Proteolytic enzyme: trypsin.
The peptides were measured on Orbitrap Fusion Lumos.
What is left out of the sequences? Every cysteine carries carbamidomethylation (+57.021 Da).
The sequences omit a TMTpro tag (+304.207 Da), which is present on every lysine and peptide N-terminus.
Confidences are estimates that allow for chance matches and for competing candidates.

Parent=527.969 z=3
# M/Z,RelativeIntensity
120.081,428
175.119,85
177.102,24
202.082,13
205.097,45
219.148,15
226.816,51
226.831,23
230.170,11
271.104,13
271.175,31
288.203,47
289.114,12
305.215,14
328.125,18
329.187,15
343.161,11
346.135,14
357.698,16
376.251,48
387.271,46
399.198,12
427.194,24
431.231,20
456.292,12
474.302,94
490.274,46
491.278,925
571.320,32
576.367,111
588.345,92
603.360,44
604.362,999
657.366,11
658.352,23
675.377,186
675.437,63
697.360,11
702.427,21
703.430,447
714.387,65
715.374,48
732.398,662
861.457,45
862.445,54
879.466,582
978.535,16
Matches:
  ADLVFGSNSVLR - confident, 99%
Molecular formula: C64[13C]7H117N17[15N]2O21
Bonds covered: 11 of 11
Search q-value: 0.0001
Measured neutral mass: 1580.885 Da
Residues the ladder does not order: none
Assignments:
y1 175.119
y2 288.203
y3 387.271
y4 474.302
y5 588.345
y6 675.377
y7 732.398
y8 879.466
y9 978.535
b1 376.251
b2 491.278
b3 604.362
b4 703.430
y2-NH3 271.175
y4-H2O 456.292
y5-NH3 571.320
y6-H2O 657.366
y6-NH3 658.352
y6-H2O++ 329.187
y7-H2O 714.387
y7-NH3 715.374
y7-H2O++ 357.698
y8-H2O 861.457
y8-NH3 862.445
y8-H2O++ 431.231
a3 576.367
a4 675.437
internal FG-CO 177.102
internal SN 202.082
internal FG 205.097
internal SNS-H2O 271.104
internal SNS 289.114
internal GSNS 346.135
imm(F) 120.081
tag ion 305.215